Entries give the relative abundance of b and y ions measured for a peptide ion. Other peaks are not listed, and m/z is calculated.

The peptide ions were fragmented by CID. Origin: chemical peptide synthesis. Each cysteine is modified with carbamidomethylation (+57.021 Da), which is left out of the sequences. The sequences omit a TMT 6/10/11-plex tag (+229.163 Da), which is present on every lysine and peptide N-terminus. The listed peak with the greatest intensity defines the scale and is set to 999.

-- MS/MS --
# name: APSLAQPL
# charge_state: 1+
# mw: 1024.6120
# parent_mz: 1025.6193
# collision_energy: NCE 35
#MZ, Relative, Ion
301.207, 20, b1
485.292, 30, b3
598.376, 100, b4
669.413, 230, b5
725.419, 120, y7
797.472, 999, b6
894.525, 20, b7

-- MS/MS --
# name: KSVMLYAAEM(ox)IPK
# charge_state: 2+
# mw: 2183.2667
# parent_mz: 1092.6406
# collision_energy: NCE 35
#MZ, Relative, Ion
376.276, 90, y1
473.328, 999, y2
586.413, 80, y3
587.428, 100, b1
590.862, 50, b6 2+
626.380, 60, b7 2+
661.899, 80, b8 2+
674.460, 60, b2
726.420, 170, b9 2+
733.448, 60, y4
773.529, 100, b3
799.938, 210, b10 2+
856.480, 60, b11 2+
862.491, 30, y5
904.569, 140, b4
933.528, 70, y6
1004.565, 70, y7
1017.653, 210, b5
1167.628, 70, y8
1180.716, 190, b6
1251.754, 150, b7
1280.712, 40, y9
1322.791, 150, b8
1411.753, 50, y10
1451.833, 240, b9
1510.821, 10, y11
1597.853, 50, y12
1598.869, 160, b10
1711.953, 290, b11

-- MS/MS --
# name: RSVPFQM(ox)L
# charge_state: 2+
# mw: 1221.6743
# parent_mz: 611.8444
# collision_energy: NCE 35
#MZ, Relative, Ion
472.779, 444, b6 2+
473.303, 555, b2
546.297, 999, b7 2+
572.372, 666, b3
651.317, 444, y5
816.493, 111, b5
944.552, 222, b6

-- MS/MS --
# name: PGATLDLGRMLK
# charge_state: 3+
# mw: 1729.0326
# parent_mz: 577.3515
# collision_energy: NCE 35
#MZ, Relative, Ion
310.704, 11, y3 2+
327.223, 11, b1
376.276, 110, y1
384.244, 22, b2
388.754, 11, y4 2+
417.265, 22, y5 2+
455.282, 33, b3
473.807, 999, y6 2+
489.360, 77, y2
531.321, 11, y7 2+
555.827, 263, b9 2+
556.329, 165, b4
620.400, 110, y3
621.347, 44, b10 2+
638.386, 22, y9 2+
669.413, 22, b5
677.889, 22, b11 2+
702.416, 44, y11 2+
784.440, 615, b6
897.524, 11, b7
946.607, 11, y6
954.546, 11, b8

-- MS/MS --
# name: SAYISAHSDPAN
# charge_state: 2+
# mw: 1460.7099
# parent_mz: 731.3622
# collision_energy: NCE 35
#MZ, Relative, Ion
301.151, 161, y3
317.202, 10, b1
388.239, 20, b2
399.672, 10, y8 2+
416.178, 50, y4
456.215, 10, y9 2+
480.261, 111, b7 2+
503.210, 40, y5
523.777, 91, b8 2+
537.746, 10, y10 2+
551.303, 61, b3
581.291, 999, b9 2+
629.817, 141, b10 2+
640.269, 91, y6
664.387, 202, b4
665.335, 949, b11 2+
711.306, 40, y7
751.419, 101, b5
798.338, 50, y8
822.456, 232, b6
911.422, 20, y9
959.515, 161, b7
1046.547, 101, b8
1161.574, 414, b9

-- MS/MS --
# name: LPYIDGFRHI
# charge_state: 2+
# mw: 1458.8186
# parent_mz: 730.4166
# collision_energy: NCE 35
#MZ, Relative, Ion
269.161, 30, y2
315.180, 160, y5 2+
343.254, 390, b1
425.262, 10, y3
429.235, 20, y7 2+
559.293, 50, y9 2+
572.330, 20, y4
596.340, 380, b8 2+
603.370, 40, b3
629.352, 999, y5
664.869, 250, b9 2+
744.379, 50, y6
831.481, 909, b5
857.463, 30, y7
888.503, 20, b6
1020.526, 20, y8
1035.571, 30, b7
1117.579, 939, y9
1191.672, 60, b8